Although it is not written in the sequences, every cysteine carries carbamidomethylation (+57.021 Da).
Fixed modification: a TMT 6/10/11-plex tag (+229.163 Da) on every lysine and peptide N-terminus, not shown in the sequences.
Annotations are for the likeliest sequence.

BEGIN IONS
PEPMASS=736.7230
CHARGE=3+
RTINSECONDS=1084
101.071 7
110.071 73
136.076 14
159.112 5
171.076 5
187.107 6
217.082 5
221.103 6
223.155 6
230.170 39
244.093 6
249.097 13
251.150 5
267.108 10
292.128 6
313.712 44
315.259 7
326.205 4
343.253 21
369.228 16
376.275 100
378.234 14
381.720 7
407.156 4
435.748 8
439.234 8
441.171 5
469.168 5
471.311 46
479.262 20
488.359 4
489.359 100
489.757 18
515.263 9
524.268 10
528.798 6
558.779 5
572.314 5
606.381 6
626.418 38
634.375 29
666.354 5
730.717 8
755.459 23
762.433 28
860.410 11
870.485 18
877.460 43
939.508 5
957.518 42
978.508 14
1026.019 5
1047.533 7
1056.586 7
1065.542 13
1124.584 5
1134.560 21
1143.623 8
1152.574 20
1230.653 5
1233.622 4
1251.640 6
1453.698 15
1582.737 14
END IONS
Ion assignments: imm(Q) (101.071); imm(H) (110.071); imm(Y) (136.076); internal SV-CO (159.112); internal SV (187.107); internal DT (217.082); internal HL-CO (223.155); intact tag (230.170); internal QD (244.093); internal EH-H2O (249.097); internal HL (251.150); internal EH (267.108); internal QY (292.128); y(3)++ (313.712); a(1) (315.259); b(1) (343.253); y(4)-H2O++ (369.228); y(1) (376.275); y(4)++ (378.234); internal YQD (407.156); y(5)++ (435.748); internal SDEH (469.168); b(2) (471.311); y(6)++ (479.262); y(2) (489.359); y(7)++ (528.798); y(8)++ (572.314); a(3) (606.381); y(3) (626.418); b(3) (634.375); y(10)++ (666.354); prec-H2O+++ (730.717); y(4) (755.459); b(4) (762.433); b(13)++ (860.410); y(5) (870.485); b(5) (877.460); y(6)-H2O (939.508); y(6) (957.518); b(6) (978.508); b(7)-H2O (1047.533); y(7) (1056.586); b(7) (1065.542); b(8)-H2O (1134.560); y(8) (1143.623); b(8) (1152.574); y(9) (1230.653); b(9)-H2O (1233.622); b(9) (1251.640); b(11) (1453.698); b(12) (1582.737)
Peptide call: LQYQDTSSVSDEHLK
Confidence: secure, 99%
PTMs: only the fixed ones | Monoisotopic mass: 2207.1476 Da | Intensity explained: 91% | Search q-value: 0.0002 | Source protein: phosphatidylinositol-3,4,5-trisphosphate 5-phosphatase (INPP5D, A0A8V0ZTL7) | Protein positions: 167-181 | Organism: Gallus gallus | Measured neutral mass: 2207.147 Da | Order taken from the database: none

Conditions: Sample: Gallus gallus. Recorded for this sample: strain: specific-pathogen-free chicken; material: bursa of Fabricius; fraction: 5. The peptides result from digestion with trypsin. Mass spectrometer: Q Exactive Plus. Fragmentation method: HCD.